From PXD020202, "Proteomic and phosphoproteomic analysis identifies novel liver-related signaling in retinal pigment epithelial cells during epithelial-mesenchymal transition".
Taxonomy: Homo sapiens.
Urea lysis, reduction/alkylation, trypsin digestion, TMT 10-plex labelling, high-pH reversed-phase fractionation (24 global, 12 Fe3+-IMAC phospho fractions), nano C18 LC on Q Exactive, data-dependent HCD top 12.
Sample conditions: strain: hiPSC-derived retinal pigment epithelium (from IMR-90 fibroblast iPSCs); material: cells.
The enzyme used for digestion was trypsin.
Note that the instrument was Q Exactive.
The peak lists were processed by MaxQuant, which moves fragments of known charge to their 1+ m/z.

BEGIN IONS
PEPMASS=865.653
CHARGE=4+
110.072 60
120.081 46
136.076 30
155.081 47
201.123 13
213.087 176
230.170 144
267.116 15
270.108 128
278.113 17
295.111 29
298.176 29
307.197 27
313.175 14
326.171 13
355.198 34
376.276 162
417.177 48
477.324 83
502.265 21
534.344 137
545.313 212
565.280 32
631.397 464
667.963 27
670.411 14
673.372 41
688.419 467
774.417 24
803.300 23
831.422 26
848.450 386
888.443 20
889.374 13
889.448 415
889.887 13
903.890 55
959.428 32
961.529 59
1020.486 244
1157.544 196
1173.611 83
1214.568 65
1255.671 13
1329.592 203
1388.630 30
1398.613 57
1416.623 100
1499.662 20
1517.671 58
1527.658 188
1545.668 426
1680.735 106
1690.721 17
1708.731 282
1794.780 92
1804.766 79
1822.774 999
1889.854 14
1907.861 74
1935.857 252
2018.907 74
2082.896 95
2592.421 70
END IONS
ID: [TMT6plex]-SLDQTDMHGDSEYNIM[Oxidation]FGPDIC[Carbamidomethyl]GPGTK[TMT6plex] [0.99]
Modifications: a TMT 6/10/11-plex tag on the N-terminus, oxidation on M16, carbamidomethylation on C22 and a TMT 6/10/11-plex tag on K27
Theoretical neutral mass: 3458.5834 Da
Share of listed intensity explained: 94%
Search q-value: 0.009
Species: Homo sapiens
Observed mass: 3458.583 Da
Labelled peaks:
- y1, 376.276
- y2, 477.324
- y3, 534.344
- y4, 631.397
- y5, 688.419
- y6, 848.450
- y7, 961.529
- y9, 1173.611
- b3, 545.313
- b4, 673.372
- b5, 774.417
- b6, 889.448
- b7, 1020.486
- b8, 1157.544
- b9, 1214.568
- b10, 1329.592
- b11, 1416.623
- b12, 1545.668
- b13, 1708.731
- b14, 1822.774
- b15, 1935.857
- b16, 2082.896
- y4-H2O²⁺, 307.197
- y5-H2O, 670.411
- y6-NH3, 831.422
- b11-H2O, 1398.613
- b12-H2O, 1527.658
- b13-H2O, 1690.721
- b14-H2O, 1804.766
- b15-H2O²⁺, 959.428
- b16-CH4SO, 2018.907
- a11, 1388.630
- a12, 1517.671
- a13, 1680.735
- a14, 1794.780
- a15, 1907.861
- int GP, 155.081
- int PD, 213.087
- int M[Oxidation]F-CO, 267.116
- int GPD, 270.108
- int YN, 278.113
- int M[Oxidation]F, 295.111
- int PDI, 326.171
- int FGPD, 417.177
- imm H, 110.072
- imm F, 120.081
- imm Y, 136.076
- whole tag, 230.170